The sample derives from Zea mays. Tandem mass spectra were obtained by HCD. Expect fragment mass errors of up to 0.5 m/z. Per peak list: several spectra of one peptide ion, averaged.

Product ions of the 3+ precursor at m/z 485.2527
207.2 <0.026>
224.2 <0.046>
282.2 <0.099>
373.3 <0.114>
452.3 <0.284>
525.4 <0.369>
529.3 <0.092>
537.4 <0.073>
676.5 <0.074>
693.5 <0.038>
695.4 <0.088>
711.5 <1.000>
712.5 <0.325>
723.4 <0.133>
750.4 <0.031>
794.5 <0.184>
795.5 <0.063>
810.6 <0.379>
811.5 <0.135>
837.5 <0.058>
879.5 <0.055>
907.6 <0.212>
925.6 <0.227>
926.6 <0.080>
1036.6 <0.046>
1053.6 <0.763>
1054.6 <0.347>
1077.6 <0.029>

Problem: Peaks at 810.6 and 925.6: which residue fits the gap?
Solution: The gap comes to 115.0. The residue that fits is aspartate (D), residue mass 115.0.

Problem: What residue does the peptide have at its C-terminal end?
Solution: K = lysine.

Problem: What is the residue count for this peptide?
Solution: Length: 13 residues.

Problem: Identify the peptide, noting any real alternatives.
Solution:
1. TEGIAGDVWQHLK	0.99

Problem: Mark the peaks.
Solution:
m/z 525.4: y(4)
m/z 711.5: y(5)
m/z 810.6: y(6)
m/z 925.6: y(7)
m/z 1053.6: y(9)
m/z 529.3: b(6)
m/z 693.5: y(5)-18
m/z 907.6: y(7)-18
m/z 1036.6: y(9)-17
m/z 373.3: a(4)
m/z 712.5: y(5) M+1
m/z 811.5: y(6) M+1
m/z 926.6: y(7) M+1
m/z 1054.6: y(9) M+1